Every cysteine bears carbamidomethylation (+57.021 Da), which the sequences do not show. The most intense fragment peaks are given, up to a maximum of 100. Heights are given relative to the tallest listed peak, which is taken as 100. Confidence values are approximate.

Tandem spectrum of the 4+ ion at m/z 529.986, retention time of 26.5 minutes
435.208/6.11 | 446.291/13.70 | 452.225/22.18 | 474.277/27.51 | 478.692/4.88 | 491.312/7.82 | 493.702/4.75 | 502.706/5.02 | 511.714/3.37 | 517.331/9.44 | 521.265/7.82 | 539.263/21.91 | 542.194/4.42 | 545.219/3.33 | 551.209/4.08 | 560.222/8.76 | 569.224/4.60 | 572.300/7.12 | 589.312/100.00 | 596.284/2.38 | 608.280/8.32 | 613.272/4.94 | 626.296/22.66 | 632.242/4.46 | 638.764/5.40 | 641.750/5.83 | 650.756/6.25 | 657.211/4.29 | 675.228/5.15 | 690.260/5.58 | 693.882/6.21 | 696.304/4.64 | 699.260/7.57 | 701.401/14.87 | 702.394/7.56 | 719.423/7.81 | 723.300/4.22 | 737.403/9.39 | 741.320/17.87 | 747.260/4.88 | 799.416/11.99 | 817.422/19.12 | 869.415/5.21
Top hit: RIGFDLDYDEKDSSYNR with an aluminium ion in place of three protons (+23.958 Da) (unlocalised) (prob. 90%)
Observed mass: 2115.915 Da
Assignments: 435.21 -> y7++; 446.29 -> a4; 452.23 -> y3; 474.28 -> b4; 502.71 -> y8-H2O++; 511.71 -> y8++; 539.26 -> y4; 560.22 -> y9-H2O++; 569.22 -> y9++; 589.31 -> b5; 608.28 -> y5-H2O; 626.30 -> y5; 641.75 -> y10-H2O++; 650.76 -> y10++; 699.26 -> y11-H2O++; 702.39 -> b6; 723.30 -> y6-H2O; 741.32 -> y6; 799.42 -> b7-H2O; 817.42 -> b7; 869.42 -> y7

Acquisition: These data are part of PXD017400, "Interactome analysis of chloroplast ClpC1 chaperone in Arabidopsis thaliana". In terms of species, the sample is from Arabidopsis thaliana. Sample details: material: rosette leaf, StrepTactin affinity eluate. Enzyme used for proteolysis: trypsin. MS used: Q Exactive.